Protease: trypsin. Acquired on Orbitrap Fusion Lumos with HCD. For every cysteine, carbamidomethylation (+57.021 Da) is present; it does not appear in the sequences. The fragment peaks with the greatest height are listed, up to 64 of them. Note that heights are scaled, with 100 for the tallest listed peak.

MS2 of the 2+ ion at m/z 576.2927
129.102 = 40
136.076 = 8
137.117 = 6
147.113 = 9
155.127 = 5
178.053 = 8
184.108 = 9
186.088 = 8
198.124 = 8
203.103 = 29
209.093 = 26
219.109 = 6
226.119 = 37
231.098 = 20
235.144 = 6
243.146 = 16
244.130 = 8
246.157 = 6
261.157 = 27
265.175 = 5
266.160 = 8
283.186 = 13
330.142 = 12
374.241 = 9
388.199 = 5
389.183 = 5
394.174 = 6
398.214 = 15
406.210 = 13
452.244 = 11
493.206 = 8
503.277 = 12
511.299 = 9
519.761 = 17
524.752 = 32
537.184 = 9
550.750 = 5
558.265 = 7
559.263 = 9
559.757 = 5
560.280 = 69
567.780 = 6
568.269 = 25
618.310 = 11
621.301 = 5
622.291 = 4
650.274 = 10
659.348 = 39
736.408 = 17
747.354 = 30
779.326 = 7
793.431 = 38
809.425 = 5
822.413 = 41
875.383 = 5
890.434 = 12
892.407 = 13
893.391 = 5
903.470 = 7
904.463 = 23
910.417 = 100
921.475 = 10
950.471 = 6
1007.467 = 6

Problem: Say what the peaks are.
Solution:
ion	m/z
y1 +K[Label:13C(6)15N(2)]	155.127
y2 +Q	283.186
y3 +D	398.214
y4 +I	511.299
y6 +PQ	736.408
y7 +G	793.431
b2 +TE	231.098
y1-H2O	137.117
y2-H2O	265.175
y2-NH3	266.160
y8-NH3	904.463
y8-H2O++	452.244
a2	203.103
precursor-NH3++	567.780

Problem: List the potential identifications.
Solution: TEQGPQIDQK[Label:13C(6)15N(2)] - high

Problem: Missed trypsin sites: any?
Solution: Missed cleavages: none.